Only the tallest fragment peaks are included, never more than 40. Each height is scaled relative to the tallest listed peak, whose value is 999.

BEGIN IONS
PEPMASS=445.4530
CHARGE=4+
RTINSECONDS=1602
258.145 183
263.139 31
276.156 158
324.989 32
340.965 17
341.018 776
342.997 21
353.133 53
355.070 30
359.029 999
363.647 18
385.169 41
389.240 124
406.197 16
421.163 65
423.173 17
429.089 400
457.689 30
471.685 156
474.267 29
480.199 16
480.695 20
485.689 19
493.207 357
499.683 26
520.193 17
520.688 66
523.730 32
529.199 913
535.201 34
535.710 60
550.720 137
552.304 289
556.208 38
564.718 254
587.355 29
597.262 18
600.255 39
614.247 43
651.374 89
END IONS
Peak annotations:
y2 +EK	276.16
y3 +I	389.24
y4 +Y	552.30
y5 +V	651.37
y9++	523.73
y10++ +F	597.26
y2-H2O	258.15
Peptide candidates:
* SEALNAFGNDAVYIEK with a calcium ion in place of two protons (+37.947 Da); the site is not settled - weak, 40%

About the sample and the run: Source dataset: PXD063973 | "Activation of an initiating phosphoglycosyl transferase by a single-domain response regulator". The sample derives from Myxococcus xanthus DK 1622. Sample conditions: strain: DK1622 background; material: cells. Proteolysis: trypsin. Spectra were recorded on Orbitrap Exploris 480 using HCD fragmentation.